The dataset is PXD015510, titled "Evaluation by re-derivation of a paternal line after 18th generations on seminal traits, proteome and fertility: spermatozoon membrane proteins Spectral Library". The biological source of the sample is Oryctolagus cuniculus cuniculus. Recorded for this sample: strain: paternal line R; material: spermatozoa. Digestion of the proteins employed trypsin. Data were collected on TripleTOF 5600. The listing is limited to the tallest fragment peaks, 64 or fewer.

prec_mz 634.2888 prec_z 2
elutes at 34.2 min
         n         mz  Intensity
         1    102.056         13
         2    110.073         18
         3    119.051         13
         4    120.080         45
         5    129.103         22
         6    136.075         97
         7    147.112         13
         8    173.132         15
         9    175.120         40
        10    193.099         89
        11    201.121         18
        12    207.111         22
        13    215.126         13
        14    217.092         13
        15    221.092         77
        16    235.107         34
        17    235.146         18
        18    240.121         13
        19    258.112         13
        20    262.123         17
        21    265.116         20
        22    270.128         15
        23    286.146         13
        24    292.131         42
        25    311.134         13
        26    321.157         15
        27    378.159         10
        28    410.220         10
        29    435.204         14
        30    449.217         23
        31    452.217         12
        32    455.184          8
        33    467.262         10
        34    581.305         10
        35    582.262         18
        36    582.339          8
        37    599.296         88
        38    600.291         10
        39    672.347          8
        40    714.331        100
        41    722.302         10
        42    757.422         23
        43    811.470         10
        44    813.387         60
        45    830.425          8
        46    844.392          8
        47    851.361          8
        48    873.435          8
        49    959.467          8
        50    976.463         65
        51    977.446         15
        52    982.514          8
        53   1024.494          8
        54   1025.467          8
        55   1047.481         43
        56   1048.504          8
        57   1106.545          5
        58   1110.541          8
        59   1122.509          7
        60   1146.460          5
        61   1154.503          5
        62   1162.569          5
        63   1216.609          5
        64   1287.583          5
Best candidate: GYAYVDFNYR, secure, 99%
Monoisotopic mass: 1266.5669 Da
Backbone bonds with an ion: 7 of 9
Species: Oryctolagus cuniculus
Measured neutral mass: 1266.563 Da
Order not fixed by the main ion series: G1-Y2, N8-Y9
Matched peaks: 175.12: y1 +R | 452.22: y3 +NY | 599.30: y4 +F | 714.33: y5 +D | 813.39: y6 +V | 976.46: y7 +Y | 1047.48: y8 +A | 221.09: b2 +GY | 292.13: b3 +A | 455.18: b4 +Y | 321.16: y2-NH3 | 435.20: y3-NH3 | 582.26: y4-NH3 | 193.10: a2 | 235.11: int. YA | 120.08: imm. F | 136.08: imm. Y